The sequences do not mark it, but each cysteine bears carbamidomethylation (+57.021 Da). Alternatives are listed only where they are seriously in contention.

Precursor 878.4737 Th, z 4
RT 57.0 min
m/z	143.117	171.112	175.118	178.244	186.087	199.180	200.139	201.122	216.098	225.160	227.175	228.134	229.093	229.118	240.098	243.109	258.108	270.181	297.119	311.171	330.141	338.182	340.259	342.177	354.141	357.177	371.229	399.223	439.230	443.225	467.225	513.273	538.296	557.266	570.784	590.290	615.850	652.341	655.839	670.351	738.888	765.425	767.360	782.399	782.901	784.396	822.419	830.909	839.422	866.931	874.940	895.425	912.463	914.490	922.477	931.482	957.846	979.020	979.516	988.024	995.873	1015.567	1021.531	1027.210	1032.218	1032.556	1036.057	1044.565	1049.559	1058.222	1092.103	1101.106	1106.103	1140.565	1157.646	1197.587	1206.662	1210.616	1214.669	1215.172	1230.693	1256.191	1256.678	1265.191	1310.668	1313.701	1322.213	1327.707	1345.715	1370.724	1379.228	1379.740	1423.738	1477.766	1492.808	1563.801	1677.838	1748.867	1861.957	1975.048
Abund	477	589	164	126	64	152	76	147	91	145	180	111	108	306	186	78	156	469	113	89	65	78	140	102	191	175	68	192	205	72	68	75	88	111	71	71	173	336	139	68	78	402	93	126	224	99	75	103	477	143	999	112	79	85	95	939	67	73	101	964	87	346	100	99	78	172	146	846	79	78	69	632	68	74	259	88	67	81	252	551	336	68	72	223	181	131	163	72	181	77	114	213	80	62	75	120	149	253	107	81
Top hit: GIVEQGGLNNTNLLILIANSMDKSHLINVTYR [99%]
Mods: none; Theoretical neutral mass: 3509.8664 Da; Precursor error: -0.2 ppm; Explained intensity: 83%; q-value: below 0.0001; Measured neutral mass: 3509.866 Da; Order not fixed by the main ion series: G1-I2, G6-L8, K23-S24, H25-L26
Fragment assignments:
874.940  y15++
988.024  y17++
931.482  y16++
1044.565  y18++
1101.106  y19++
171.112  b2
1215.172  y21++ 13C
143.117  a2
839.422  y14++
270.181  b3
765.425  y6
1015.567  y8
1230.693  y10
652.341  y5
229.118  internal VE
1157.646  y20++
1748.867  y15
1214.669  y21++
782.901  y13++ 13C
1265.191  y22++
1379.740  y24++ 13C
439.230  y3
399.223  b4
240.098  internal EQ-H2O
1310.668  b13
1345.715  y11
227.175  internal LL
357.177  internal VEQ
615.850  y10++
175.118  y1
1322.213  y23++
258.108  internal EQ
199.180  internal LL-CO
1677.838  y14
201.122  internal VT
1036.057  y18-NH3++
340.259  internal LLI
1313.701  y23-NH3++
782.399  y13++
1563.801  y13
1379.228  y24++
228.134  internal LN
229.093  internal NN
1861.957  y16
830.909  y14-NH3++
342.177  internal LNN
979.516  y17-NH3++
922.477  y16-H2O++
216.098  internal NT
1197.587  b12
538.296  y4
1975.048  y17
738.888  y12++
338.182  y2
243.109  internal QGG
1370.724  y24-NH3++
200.139  internal LN-CO
1492.808  y27++
979.020  y17-H2O++
1327.707  y11-H2O
443.225  internal LNNT
1256.678  y22-NH3++
1092.103  y19-H2O++
371.229  a4
1256.191  y22-H2O++
330.141  internal NNT
186.087  internal QG

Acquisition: Source organism: Prevotella intermedia ATCC 25611 = DSM 20706. The sample: strain: ATCC 25611. Digest: trypsin. Instrument | Orbitrap Fusion Lumos.